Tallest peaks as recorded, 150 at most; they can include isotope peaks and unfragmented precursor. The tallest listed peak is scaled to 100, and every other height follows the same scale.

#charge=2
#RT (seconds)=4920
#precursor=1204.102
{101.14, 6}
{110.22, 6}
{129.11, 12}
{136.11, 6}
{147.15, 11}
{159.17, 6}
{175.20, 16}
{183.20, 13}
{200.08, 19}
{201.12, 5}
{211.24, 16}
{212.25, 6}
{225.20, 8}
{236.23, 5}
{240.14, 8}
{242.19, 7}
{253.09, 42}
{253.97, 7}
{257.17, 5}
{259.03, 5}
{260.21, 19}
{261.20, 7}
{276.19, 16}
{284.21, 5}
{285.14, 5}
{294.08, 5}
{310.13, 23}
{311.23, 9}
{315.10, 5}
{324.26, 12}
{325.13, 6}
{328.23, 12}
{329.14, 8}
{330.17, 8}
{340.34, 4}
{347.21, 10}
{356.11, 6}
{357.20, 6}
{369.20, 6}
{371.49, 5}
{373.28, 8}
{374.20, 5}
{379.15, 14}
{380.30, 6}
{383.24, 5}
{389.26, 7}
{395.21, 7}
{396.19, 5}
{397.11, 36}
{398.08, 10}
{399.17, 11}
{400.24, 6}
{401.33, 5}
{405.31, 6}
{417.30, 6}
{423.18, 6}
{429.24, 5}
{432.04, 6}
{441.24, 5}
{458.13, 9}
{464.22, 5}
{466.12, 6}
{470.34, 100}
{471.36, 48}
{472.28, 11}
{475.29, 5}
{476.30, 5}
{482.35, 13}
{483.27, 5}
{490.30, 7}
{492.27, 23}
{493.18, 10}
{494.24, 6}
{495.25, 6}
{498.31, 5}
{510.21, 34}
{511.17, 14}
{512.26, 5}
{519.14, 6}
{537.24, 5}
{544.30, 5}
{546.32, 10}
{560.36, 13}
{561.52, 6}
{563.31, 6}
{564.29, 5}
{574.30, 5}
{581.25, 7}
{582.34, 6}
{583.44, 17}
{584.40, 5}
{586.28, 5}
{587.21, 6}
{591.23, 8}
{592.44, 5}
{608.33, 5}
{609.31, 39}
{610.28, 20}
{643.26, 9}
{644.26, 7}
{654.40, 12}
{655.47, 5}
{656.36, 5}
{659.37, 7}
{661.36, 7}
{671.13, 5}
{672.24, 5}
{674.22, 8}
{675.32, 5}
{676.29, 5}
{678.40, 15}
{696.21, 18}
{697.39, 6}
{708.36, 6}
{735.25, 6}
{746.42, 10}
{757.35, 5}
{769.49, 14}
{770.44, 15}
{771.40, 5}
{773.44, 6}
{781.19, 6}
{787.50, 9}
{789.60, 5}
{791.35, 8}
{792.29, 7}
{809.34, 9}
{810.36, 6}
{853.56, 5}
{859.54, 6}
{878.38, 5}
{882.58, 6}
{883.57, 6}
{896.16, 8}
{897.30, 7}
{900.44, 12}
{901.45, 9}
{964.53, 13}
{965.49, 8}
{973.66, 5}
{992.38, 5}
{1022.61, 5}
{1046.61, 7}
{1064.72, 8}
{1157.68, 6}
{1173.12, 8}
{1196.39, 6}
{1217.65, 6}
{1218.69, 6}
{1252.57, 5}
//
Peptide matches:
* AQQAM[Oxidation]QLM[Oxidation]QEGNYIDALPLLK	99%
PTMs: oxidation on M5 and oxidation on M8; Elemental formula: C104H171N27O34S2; Matched intensity: 27%; Neutral mass: 2406.189 Da; Order not fixed by the main ion series: A1-Q2, M8-E10, G11-Y13
Ion assignments:
ion	m/z
y1	147.15
y2	260.21
y3	373.28
y4	470.34
y5	583.44
y6	654.40
y7	769.49
y8	882.58
y11^2+	609.31
b2	200.08
b3	328.23
b4	399.17
b5	546.32
b6	674.22
b7	787.50
y1-H2O	129.11
y2-H2O	242.19
b2-NH3	183.20
b3-H2O	310.13
b7-NH3	770.44
imm Y	136.11
y5 13C	584.40
y6 13C	655.47
b7-NH3 13C	771.40

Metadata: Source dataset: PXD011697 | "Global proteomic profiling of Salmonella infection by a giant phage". Conditions of this sample: organism: Salmonella enterica serovar Typhimurium; material: cells; medium: M9CA medium with glucose. The proteins were cleaved with trypsin. Note that the instrument was Orbitrap Fusion Lumos. The fragment scans are low resolution (about ±0.5 m/z).